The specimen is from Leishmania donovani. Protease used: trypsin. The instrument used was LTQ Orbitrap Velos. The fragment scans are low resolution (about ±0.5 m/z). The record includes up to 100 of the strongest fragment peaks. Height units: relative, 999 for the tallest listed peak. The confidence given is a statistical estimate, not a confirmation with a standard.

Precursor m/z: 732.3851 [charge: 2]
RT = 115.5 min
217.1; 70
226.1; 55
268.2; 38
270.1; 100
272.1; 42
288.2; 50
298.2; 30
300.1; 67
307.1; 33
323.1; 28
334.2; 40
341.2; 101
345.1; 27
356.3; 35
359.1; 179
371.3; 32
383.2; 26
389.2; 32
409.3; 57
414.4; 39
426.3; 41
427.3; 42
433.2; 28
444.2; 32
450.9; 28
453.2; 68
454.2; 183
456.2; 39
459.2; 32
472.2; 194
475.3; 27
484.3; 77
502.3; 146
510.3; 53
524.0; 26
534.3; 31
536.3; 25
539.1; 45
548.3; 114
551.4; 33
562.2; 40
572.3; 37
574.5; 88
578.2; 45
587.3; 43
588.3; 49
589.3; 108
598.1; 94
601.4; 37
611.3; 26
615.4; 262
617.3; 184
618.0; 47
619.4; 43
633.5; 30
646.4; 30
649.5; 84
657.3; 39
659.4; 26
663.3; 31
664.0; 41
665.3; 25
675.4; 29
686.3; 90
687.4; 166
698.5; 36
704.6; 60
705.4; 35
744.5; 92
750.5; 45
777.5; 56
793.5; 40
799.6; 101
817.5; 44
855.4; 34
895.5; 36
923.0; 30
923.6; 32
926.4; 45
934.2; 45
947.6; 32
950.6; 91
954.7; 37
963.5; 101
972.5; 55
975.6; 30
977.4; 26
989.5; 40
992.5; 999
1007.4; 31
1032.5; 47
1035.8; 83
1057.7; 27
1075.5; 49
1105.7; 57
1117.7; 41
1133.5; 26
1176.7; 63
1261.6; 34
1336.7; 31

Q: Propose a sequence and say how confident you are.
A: DTAALPGQVTSFTR (99%)

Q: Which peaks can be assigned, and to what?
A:
y4 510.3
y5 611.3
y8 895.5
y9 992.5
y10 1105.7
y11 1176.7
b2 217.1
b3 288.2
b4 359.1
b5 472.2
y12-H2O^2 615.4
b3-H2O 270.1
b4-H2O 341.2
b5-H2O 454.2
b6-H2O 551.4
a5 444.2